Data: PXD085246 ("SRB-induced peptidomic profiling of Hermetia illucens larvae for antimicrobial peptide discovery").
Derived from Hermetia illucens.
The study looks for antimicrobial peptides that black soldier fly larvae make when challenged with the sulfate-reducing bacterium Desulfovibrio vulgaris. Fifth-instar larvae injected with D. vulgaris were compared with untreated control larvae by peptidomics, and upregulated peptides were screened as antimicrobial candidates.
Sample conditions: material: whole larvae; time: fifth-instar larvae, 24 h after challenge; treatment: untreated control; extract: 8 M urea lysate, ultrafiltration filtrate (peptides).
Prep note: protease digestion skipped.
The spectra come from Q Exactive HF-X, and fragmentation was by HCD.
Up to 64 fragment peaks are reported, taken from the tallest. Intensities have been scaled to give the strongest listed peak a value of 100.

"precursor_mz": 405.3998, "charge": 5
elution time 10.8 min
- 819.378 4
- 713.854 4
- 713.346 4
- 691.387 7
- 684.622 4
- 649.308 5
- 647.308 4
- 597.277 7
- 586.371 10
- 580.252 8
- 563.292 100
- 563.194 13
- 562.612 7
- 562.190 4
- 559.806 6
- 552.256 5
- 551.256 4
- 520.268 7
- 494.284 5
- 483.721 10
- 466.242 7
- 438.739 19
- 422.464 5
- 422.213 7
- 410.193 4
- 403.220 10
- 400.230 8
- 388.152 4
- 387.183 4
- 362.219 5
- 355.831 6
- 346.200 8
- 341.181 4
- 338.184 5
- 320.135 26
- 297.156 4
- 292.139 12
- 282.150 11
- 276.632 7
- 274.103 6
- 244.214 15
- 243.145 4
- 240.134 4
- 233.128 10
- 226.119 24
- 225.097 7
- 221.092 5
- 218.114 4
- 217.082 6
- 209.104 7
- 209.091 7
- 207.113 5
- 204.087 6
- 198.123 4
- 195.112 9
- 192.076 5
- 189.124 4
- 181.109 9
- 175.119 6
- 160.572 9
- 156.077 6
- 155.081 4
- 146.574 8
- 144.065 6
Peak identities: y2 (338.184), y3 (466.242), y4 (563.292), y4²⁺ (282.150), y5 (691.387), y5²⁺ (346.200), y6²⁺ (403.220), y7²⁺ (438.739), y8²⁺ (520.268), y10²⁺ (649.308), y11²⁺ (713.346), b14³⁺ (562.612), b3-H2O (320.135), b3-H2O²⁺ (160.572), b5-H2O (580.252), b8-H2O²⁺ (483.721), int(AH-CO) (181.109), int(PQ-CO) (198.123), int(AH) (209.104), int(PQ) (226.119), int(NK) (243.145), int(PYKEE) (647.308), y11²⁺ M+1 (713.854)
Likeliest peptide: EAHPYKEEYANKPQRY - almost certain
Molecular formula: C91H131N25O28
Precursor mass error: +1.5 ppm
Bond coverage: 9 of 15
Precursor neutral mass: 2021.963 Da